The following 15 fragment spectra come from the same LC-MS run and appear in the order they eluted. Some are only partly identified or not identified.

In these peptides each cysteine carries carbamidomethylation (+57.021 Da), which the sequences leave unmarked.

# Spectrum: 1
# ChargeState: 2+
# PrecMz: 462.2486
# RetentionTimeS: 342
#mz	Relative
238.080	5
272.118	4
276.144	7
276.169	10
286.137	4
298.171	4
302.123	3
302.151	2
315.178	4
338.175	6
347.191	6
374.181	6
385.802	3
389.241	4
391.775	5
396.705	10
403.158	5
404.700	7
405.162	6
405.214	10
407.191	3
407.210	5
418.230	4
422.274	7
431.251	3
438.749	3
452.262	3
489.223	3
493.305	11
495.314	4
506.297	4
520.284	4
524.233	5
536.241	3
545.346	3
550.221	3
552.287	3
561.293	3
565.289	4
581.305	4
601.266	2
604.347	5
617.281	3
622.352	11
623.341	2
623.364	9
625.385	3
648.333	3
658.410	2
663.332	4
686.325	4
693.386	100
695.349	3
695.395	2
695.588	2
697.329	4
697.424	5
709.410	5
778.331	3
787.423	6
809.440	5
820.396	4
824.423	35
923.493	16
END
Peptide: VMAEAFKK
ID confidence: 0.85
Other candidates: other, 0.15
Calculated mass: 922.4946 Da; Intensity explained: 46%; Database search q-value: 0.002; Order not shown by the fragments: F6-K8
Annotation:
302.151: b3
347.191: y6^2+
403.158: int MAEA
422.274: y3
493.305: y4
604.347: y5-18
622.352: y5
693.386: y6
824.423: y7
923.493: p

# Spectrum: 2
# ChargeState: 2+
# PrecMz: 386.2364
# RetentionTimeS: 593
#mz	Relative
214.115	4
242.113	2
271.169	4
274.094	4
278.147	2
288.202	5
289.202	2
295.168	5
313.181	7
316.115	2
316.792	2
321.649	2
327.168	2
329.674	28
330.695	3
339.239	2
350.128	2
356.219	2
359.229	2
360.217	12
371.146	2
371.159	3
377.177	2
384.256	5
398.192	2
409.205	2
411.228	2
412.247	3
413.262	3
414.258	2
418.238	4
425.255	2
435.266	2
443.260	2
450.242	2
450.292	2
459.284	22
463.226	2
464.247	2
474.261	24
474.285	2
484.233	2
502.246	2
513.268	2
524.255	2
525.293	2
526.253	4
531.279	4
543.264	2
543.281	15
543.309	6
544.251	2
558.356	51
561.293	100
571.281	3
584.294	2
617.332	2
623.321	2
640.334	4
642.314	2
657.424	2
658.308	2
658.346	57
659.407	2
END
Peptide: unassigned

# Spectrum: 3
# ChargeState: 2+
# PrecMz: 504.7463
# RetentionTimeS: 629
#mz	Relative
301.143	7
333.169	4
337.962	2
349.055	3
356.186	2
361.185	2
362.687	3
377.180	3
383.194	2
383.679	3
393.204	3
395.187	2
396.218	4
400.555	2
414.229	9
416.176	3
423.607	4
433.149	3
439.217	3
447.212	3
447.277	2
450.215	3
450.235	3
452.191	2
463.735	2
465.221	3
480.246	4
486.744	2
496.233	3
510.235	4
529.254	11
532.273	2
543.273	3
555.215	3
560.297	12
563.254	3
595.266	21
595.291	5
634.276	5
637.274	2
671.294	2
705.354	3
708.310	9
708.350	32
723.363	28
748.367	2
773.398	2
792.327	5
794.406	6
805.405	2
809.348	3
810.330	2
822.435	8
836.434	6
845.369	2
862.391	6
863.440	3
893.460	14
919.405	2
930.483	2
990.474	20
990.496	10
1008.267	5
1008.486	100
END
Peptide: DGKIDFADK
ID confidence: 0.85
Other candidates: other, 0.15
Calculated mass: 1007.4924 Da; Intensity explained: 51%; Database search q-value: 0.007; Order not shown by the fragments: A7-D8
Annotation:
301.143: b3
333.169: y3
396.218: b4-18
414.229: b4
480.246: y4
496.233: p-17^2+
529.254: b5
595.266: y5
708.350: y6
836.434: y7
845.369: b8-17
862.391: b8
893.460: y8
1008.486: p

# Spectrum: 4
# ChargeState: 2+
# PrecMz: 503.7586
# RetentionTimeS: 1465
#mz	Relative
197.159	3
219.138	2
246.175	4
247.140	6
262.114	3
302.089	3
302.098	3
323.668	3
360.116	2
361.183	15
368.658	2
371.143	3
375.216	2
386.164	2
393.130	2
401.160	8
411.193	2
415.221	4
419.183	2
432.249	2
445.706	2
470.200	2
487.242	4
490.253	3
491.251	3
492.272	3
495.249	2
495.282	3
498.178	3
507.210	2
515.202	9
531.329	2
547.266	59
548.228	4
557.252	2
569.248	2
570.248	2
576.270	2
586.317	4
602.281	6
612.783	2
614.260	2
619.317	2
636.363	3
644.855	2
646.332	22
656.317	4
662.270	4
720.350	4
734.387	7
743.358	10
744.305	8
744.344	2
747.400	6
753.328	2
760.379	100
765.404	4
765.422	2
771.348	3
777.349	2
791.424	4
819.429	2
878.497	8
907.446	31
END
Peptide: VFNVGDEVK
ID confidence: 0.95
Calculated mass: 1005.5131 Da; Intensity explained: 65%; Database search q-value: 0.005; Order not shown by the fragments: V8-K9
Annotation:
246.175: y2
247.140: b2
262.114: int FN
323.668: y6^2+
361.183: b3
375.216: y3
386.164: int NVGD
401.160: int VGDE
445.706: y8-17^2+
490.253: y4
495.249: p-17^2+
547.266: y5
646.332: y6
743.358: y7-17
744.305: b7-17
760.379: y7
907.446: y8

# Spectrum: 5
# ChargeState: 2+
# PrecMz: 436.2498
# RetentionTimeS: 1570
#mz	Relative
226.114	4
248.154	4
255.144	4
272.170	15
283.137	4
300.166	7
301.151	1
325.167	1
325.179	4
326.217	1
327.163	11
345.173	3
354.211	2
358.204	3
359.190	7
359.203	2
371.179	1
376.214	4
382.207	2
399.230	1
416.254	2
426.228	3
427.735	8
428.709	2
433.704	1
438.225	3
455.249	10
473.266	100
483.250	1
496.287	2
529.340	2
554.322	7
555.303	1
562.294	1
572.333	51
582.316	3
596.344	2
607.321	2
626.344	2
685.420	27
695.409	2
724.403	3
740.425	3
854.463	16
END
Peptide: WLVPQTK
ID confidence: 0.85
Other candidates: other, 0.15
Calculated mass: 870.4963 Da; Intensity explained: 76%; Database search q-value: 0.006; Order not shown by the fragments: Q5-K7
Annotation:
226.114: int PQ
272.170: a2
300.166: b2
327.163: int PQT
358.204: y3-18
359.190: y3-17
376.214: y3
399.230: b3
426.228: int VPQT
427.735: p-17^2+
473.266: y4
496.287: b4
554.322: y5-18
555.303: y5-17
572.333: y5
607.321: b5-17
685.420: y6

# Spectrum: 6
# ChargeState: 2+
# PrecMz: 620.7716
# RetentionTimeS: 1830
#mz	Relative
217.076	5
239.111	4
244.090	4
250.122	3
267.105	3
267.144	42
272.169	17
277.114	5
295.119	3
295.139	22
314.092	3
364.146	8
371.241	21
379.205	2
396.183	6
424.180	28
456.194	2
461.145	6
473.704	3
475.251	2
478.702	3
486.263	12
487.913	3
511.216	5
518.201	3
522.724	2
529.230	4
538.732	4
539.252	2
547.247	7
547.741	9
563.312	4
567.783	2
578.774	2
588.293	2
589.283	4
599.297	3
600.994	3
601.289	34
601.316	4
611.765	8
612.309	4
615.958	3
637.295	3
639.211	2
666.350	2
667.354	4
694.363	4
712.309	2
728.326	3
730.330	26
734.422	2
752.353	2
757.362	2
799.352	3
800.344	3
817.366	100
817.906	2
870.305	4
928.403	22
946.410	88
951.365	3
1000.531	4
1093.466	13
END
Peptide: none found

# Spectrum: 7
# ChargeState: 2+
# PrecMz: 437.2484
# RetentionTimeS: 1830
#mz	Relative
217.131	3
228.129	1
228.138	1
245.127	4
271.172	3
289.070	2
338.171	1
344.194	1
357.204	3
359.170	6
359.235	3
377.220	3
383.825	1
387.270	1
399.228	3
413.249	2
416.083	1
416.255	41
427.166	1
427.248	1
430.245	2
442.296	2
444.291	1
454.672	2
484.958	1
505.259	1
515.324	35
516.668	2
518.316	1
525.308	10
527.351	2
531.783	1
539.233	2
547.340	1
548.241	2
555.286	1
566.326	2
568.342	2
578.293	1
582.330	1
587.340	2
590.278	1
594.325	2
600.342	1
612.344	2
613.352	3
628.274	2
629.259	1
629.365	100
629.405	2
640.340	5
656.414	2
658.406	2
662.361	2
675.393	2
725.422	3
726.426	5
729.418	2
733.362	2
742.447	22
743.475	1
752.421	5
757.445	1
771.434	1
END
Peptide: MLNVGALR
ID confidence: 0.95
Calculated mass: 872.4902 Da; Intensity explained: 68%; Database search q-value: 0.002; Order not shown by the fragments: A6-R8
Annotation:
217.131: a2
245.127: b2
271.172: y2-17
359.170: b3
359.235: y3
399.228: y4-17
416.255: y4
515.324: y5
612.344: y6-17
629.365: y6
725.422: y7-17
742.447: y7

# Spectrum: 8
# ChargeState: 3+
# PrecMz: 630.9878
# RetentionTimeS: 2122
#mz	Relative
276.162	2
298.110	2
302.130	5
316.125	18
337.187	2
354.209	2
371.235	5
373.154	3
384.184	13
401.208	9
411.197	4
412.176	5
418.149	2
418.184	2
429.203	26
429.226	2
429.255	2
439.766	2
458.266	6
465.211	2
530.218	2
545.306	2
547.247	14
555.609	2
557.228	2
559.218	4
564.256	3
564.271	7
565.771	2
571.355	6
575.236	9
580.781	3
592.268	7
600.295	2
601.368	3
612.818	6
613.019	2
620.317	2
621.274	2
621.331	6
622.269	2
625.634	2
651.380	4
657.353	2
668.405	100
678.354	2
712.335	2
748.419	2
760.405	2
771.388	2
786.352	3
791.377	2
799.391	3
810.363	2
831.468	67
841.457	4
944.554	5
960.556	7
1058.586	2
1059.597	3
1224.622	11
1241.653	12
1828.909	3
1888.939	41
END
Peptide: none found
A peptide near this m/z would explain some peaks: NSNIYPLSPVR, 2+, precursor 630.33. Ions: b3 316.125, y5 571.355, y6 668.405, y7 831.468, y8 944.554

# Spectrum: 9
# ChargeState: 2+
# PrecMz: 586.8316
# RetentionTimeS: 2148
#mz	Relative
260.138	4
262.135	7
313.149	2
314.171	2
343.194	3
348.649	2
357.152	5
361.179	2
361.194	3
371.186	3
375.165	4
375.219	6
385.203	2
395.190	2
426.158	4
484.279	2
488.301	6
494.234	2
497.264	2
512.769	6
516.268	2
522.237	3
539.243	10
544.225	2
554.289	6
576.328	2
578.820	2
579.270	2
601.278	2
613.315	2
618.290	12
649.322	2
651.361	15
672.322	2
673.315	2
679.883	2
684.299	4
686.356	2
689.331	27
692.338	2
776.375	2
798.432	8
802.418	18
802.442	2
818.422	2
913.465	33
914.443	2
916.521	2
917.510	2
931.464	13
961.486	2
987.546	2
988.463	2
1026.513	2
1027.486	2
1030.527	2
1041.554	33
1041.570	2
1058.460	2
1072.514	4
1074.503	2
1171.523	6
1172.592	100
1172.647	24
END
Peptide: not identified

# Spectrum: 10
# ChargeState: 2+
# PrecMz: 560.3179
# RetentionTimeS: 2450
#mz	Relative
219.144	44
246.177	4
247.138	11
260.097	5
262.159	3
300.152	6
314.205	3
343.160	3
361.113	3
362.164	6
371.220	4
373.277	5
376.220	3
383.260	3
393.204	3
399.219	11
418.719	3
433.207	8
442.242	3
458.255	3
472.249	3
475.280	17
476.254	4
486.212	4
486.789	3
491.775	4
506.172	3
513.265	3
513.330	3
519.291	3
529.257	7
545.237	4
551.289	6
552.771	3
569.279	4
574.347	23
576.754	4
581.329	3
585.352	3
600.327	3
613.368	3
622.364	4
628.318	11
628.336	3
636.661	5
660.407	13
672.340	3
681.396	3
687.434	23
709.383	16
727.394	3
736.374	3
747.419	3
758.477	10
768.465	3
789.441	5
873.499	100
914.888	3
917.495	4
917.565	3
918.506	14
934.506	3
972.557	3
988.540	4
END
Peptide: FVDAIVQTVK
ID confidence: 0.98
Calculated mass: 1118.6336 Da; Intensity explained: 57%; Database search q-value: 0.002; Order not shown by the fragments: Q7-T8, V9-K10
Annotation:
219.144: a2
246.177: y2
247.138: b2
300.152: int DAI
362.164: b3
371.220: y7-17^2+
399.219: int VDAI
433.207: b4
458.255: y4-17
475.280: y4
486.789: y9^2+
574.347: y5
687.434: y6
758.477: y7
873.499: y8
972.557: y9

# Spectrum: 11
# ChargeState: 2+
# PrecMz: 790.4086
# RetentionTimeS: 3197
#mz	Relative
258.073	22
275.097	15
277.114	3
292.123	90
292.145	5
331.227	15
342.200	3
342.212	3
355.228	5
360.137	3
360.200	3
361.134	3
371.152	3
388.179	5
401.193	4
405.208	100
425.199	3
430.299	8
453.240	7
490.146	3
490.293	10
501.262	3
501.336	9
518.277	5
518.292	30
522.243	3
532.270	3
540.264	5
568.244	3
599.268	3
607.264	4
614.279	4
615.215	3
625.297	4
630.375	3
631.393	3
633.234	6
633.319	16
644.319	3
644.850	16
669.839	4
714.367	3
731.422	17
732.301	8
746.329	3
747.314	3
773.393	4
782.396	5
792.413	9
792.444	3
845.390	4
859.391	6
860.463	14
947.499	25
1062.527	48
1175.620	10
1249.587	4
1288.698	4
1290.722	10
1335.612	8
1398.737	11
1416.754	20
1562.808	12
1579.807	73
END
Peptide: unidentified

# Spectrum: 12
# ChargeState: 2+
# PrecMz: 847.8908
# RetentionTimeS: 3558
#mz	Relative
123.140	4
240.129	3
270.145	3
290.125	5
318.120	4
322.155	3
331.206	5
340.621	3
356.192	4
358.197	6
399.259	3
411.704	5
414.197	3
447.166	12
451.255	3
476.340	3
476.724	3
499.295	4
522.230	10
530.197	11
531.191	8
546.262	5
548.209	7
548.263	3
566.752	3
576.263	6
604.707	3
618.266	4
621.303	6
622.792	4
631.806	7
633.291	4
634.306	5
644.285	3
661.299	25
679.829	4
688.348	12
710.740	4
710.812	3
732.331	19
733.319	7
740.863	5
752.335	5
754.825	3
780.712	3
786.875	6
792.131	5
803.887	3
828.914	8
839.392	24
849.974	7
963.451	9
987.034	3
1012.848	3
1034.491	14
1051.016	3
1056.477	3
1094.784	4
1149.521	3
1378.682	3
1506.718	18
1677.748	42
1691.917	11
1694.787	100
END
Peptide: WMETLADLNVCSQK
ID confidence: 0.90
Calculated mass: 1693.7804 Da; Intensity explained: 48%; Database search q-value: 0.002; Order not shown by the fragments: W1-M2, D7-N9, C11-K14
Annotation:
290.125: a2
318.120: b2
414.197: int ADLN
447.166: b3
522.230: y4
530.197: b4-18
548.209: b4
621.303: y5
661.299: b5
732.331: b6
839.392: p-17^2+
963.451: y8
1034.491: y9
1056.477: b9-18
1694.787: p

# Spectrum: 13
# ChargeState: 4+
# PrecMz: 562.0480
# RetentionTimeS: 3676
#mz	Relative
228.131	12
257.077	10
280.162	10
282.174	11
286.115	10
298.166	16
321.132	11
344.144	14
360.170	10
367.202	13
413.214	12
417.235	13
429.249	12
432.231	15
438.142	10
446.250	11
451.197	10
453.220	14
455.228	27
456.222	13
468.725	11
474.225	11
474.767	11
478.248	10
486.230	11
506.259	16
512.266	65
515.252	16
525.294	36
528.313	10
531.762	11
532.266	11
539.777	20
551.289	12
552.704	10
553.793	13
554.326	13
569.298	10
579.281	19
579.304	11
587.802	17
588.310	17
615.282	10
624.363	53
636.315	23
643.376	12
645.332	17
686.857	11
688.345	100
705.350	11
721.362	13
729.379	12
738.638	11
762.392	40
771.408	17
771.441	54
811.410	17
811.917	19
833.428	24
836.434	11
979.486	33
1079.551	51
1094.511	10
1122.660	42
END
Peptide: LNVPTVFVSGGPMLAGHLNGHK
ID confidence: 0.90
Calculated mass: 2244.1837 Da; Intensity explained: 39%; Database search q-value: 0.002; Order not shown by the fragments: L1-N2, V3-T5, S9-G11, P12-L14, G16-L18, N19-K22
Annotation:
228.131: b2
413.214: int PMLA
455.228: y4
525.294: b5
551.289: y5-17
579.281: y11-17^2+
587.802: y11^2+
624.363: b6
636.315: y13-17^2+
688.345: y14^2+
762.392: y7
771.441: b7
811.410: y16^2+
811.917: y16^2+ M+1
833.428: y8

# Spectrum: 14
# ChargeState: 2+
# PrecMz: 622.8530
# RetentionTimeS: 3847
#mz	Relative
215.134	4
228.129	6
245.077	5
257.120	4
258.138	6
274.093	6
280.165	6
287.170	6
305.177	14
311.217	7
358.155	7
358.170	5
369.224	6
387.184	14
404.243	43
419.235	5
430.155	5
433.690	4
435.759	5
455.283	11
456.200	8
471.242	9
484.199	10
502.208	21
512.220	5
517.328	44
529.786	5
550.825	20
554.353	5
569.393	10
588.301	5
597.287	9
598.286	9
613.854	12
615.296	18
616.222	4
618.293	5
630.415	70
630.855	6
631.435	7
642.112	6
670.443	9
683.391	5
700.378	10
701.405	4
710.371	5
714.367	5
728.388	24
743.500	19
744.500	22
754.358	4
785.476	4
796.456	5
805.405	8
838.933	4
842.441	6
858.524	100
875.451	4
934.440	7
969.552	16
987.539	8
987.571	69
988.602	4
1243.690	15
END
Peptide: EKEEVIKELK
ID confidence: 0.65
Other candidates: other, 0.35
Annotation:
387.184: b3
471.242: int EEVI
517.328: y4
597.287: b5-18
613.854: p-18^2+
615.296: b5
630.415: y5
710.371: b6-18
728.388: b6
858.524: y7
969.552: y8-18
987.571: y8

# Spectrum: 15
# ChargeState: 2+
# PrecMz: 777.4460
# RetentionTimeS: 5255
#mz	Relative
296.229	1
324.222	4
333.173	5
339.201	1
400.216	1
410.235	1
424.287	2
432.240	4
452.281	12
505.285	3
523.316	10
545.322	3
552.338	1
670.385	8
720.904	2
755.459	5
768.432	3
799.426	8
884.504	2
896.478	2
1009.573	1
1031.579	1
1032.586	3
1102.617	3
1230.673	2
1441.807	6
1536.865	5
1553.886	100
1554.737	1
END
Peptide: unknown

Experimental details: Cleaved with trypsin.